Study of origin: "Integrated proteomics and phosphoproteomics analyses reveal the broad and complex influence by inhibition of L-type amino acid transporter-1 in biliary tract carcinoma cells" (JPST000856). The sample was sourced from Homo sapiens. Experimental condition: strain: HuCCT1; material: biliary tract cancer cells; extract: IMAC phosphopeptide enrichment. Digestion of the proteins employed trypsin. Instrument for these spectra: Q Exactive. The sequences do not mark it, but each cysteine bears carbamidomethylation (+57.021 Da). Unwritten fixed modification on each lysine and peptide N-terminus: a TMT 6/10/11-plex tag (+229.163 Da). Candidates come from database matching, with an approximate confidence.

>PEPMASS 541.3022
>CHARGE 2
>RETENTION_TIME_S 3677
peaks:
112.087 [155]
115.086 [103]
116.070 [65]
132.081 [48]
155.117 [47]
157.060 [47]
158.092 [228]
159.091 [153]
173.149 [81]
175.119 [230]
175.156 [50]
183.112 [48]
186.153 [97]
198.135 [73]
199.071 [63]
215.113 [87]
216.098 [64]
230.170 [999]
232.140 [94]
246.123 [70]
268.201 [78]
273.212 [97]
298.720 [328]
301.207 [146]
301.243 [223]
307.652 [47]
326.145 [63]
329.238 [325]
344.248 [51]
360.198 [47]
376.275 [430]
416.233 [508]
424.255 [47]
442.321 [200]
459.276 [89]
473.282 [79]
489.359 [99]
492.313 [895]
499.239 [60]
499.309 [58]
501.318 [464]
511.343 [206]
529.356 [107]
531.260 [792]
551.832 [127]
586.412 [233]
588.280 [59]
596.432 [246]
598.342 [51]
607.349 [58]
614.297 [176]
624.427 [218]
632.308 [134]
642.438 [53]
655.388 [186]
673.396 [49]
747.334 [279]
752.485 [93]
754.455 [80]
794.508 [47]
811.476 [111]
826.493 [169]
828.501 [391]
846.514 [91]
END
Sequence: VLS[Phospho]LQGR
How sure: 99%
Calculated mass: 1080.5896 Da
Source protein: Ubiquitin carboxyl-terminal hydrolase MINDY-1 (MINDY1, Q8N5J2)
Location: 439-445
Measured neutral mass: 1080.590 Da
Residues whose order the peaks leave open: none
Peak assignments:
  112.087 immonium R-NH3
  158.092 y1-NH3
  175.119 y1
  215.113 y2-NH3
  230.170 tag ion
  232.140 y2
  301.243 a1
  329.238 b1
  360.198 y3
  442.321 b2
  473.282 y4
  492.313 precursor-H3PO4++
  511.343 b3-H3PO4
  624.427 b4-H3PO4
  655.388 y6-H3PO4
  752.485 b5-H3PO4